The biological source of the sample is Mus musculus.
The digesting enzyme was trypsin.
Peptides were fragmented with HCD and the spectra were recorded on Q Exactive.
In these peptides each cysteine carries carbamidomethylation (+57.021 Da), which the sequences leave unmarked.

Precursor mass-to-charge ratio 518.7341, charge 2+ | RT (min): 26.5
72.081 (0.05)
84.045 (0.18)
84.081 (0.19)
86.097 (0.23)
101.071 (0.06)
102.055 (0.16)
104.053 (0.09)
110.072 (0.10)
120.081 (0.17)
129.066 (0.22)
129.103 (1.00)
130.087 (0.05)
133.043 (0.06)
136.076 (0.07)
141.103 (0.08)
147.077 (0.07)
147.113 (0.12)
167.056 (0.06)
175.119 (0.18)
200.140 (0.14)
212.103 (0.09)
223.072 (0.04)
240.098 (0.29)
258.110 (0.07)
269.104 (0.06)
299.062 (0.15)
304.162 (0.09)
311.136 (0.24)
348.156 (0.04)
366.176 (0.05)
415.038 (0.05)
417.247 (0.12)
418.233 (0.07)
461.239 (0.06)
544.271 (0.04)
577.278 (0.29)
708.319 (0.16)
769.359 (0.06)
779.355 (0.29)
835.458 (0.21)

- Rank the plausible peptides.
  EQAMCLER, 99%

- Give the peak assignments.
  175.119 y1 +R; 304.162 y2 +E; 417.247 y3 +L; 577.278 y4 +C; 708.319 y5 +M; 779.355 y6 +A; 258.110 b2 +EQ; 240.098 b2-H2O; 311.136 b3-H2O; 102.055 a1; 84.045 imm(E-H2O); 86.097 imm(L/I); 101.071 imm(Q); 104.053 imm(M); 133.043 imm(C(cam))

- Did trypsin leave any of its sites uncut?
  It has none.

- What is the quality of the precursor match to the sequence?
  Theoretical m/z = 518.7312, thus error = +5.7 ppm.

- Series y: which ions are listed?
  y1, y2, y3, y4, y5 and y6.